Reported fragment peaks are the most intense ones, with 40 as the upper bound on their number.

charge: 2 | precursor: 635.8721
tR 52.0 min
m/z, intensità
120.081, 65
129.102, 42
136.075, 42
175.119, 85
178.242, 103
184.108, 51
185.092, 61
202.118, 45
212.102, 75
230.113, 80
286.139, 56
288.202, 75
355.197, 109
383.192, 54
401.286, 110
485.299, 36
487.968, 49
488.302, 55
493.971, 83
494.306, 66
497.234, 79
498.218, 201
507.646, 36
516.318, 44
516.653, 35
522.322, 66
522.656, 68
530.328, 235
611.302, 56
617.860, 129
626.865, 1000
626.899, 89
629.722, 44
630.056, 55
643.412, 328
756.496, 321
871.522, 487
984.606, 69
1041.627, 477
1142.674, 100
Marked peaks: 175.12 y1+ | 288.20 y2+ | 401.29 y3+ | 530.33 y4+ | 643.41 y5+ | 756.50 y6+ | 871.52 y7+ | 984.61 y8+ | 1041.63 y9+ | 1142.67 y10+ | 230.11 b2+ | 212.10 b2-H2O+ | 383.19 b4-NH3+ | 497.23 b5-H2O+ | 498.22 b5-NH3+ | 611.30 b6-NH3+ | 202.12 a2+ | 626.87 precursor-H2O++ | 286.14 internal GLD
Peptide: QTGLDLLEILR
Match probability: 99%
Backbone bonds with an ion: 10 of 10
Protein: 2',3'-cyclic-nucleotide 3'-phosphodiesterase (CNP, P09543)
Position in protein: 343-353
Organism: Homo sapiens

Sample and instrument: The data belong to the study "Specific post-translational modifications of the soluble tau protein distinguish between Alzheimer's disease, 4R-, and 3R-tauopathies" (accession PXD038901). The analysed material came from Homo sapiens. Conditions of this sample: material: post mortem brain cortex. The enzyme used for digestion was trypsin. MS/MS on Orbitrap Fusion Lumos, fragmentation by HCD.